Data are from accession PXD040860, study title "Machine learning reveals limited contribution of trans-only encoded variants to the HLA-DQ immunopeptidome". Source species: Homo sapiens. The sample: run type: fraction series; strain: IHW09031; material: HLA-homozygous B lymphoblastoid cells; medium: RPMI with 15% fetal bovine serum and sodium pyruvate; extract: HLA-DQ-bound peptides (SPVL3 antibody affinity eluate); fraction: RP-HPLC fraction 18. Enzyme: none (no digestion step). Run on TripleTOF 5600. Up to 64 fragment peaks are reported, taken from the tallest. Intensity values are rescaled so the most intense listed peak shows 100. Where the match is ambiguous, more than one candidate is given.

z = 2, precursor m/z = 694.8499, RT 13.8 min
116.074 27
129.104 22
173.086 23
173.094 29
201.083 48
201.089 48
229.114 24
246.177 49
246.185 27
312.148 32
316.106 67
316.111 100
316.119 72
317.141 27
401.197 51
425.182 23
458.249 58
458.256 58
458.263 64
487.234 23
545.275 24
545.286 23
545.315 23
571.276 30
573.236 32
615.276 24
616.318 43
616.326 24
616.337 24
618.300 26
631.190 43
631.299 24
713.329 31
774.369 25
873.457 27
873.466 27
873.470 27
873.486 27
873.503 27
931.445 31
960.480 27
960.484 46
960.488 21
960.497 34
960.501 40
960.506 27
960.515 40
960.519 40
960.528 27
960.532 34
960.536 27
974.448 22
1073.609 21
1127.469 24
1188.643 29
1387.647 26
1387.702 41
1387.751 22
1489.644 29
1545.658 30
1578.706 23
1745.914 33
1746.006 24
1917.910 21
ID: AEDLSGSIASPDVK
P(correct): 99%
Modified residues: none | Formula: C58H97N15O24 | Bond coverage: 9 of 13 | Measured neutral mass: 1387.685 Da | Order not shown by the fragments: A1-E2, S7-I8, P11-D12, V13-K14
Fragment matches: 129.10 -> y1-H2O | 173.09 -> a2 | 201.09 -> b2 | 246.19 -> y2 | 316.11 -> b3 | 458.26 -> y4 | 545.29 -> y5 | 573.24 -> b6 | 616.33 -> y6 | 873.47 -> y9 | 931.45 -> b10 | 960.50 -> y10 | 1073.61 -> y11 | 1188.64 -> y12